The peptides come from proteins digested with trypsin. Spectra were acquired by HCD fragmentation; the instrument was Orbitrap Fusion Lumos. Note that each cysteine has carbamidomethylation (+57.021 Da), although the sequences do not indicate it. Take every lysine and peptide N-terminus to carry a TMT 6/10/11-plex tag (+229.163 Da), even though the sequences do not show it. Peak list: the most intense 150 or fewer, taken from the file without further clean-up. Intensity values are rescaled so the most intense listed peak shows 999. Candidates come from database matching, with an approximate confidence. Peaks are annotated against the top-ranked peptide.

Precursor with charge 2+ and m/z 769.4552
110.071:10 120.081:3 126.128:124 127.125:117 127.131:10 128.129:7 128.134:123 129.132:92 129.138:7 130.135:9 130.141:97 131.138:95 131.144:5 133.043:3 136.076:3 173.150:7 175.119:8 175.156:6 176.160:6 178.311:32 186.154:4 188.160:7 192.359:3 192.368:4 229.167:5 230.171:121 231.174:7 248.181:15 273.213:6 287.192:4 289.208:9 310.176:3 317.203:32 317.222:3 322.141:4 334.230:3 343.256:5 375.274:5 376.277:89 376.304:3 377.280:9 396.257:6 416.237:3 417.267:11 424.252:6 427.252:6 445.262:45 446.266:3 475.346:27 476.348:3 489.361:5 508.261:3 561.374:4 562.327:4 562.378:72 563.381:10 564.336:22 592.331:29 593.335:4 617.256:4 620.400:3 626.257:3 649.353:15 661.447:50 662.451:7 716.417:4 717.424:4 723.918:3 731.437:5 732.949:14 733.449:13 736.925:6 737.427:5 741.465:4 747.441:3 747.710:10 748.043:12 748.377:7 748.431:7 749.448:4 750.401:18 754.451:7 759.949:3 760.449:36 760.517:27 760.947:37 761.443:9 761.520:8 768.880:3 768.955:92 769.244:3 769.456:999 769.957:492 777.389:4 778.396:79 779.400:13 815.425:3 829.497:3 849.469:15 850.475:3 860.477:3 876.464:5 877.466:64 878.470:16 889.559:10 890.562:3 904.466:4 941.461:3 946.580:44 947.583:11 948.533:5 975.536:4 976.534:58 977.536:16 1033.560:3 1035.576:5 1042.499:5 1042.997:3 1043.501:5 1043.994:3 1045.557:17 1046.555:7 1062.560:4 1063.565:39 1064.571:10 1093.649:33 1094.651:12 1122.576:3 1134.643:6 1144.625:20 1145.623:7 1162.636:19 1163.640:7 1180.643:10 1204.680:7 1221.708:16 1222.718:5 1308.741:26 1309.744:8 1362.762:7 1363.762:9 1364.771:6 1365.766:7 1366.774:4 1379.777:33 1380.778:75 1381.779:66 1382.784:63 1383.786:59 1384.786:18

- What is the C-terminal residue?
  Lysine, symbol K.

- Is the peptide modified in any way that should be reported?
  The answer is no.

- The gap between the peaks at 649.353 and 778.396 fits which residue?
  The separation is 129.043, consistent with glutamate (E) at residue mass 129.043.

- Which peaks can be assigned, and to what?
  120.08 immonium F; 126.13 reporter; 127.13 reporter; 127.13 reporter; 128.13 reporter; 128.13 reporter; 129.13 reporter; 129.14 reporter; 130.14 reporter; 130.14 reporter; 131.14 reporter; 131.14 reporter; 230.17 tag ion; 231.17 tag ion isotope; 289.21 a1; 317.20 b1; 376.28 y1; 377.28 y1 isotope; 417.27 a2; 427.25 b2-H2O; 445.26 b2; 446.27 b2 isotope; 475.35 y2; 476.35 y2 isotope; 562.38 y3; 563.38 y3 isotope; 564.34 a3; 592.33 b3; 593.34 b3 isotope; 649.35 b4; 661.45 y4; 662.45 y4 isotope; 750.40 a5; 760.45 prec-H2O^2+; 760.52 y5; 760.95 prec-NH3^2+; 761.44 prec-NH3^2+ isotope; 761.52 y5 isotope; 769.46 prec^2+; 769.96 prec^2+ isotope; 778.40 b5; 779.40 b5 isotope; 849.47 a6; 850.48 a6 isotope; 877.47 b6; 878.47 b6 isotope; 889.56 y6; 890.56 y6 isotope; 946.58 y7; 947.58 y7 isotope; 948.53 a7; 976.53 b7; 977.54 b7 isotope; 1035.58 a8; 1045.56 b8-H2O; 1046.56 b8-H2O isotope; 1063.57 b8; 1064.57 b8 isotope; 1093.65 y8; 1094.65 y8 isotope; 1134.64 a9; 1144.63 b9-H2O; 1145.62 b9-H2O isotope; 1162.64 b9; 1163.64 b9 isotope; 1204.68 y9-NH3; 1221.71 y9; 1222.72 y9 isotope

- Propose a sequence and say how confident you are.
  {"SQFGEVVSVK": "99%"}

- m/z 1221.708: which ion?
  That peak, m/z 1221.708, is y9: the last 9 residues (QFGEVVSVK), charge 1+.

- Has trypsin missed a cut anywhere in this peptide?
  Count: 0.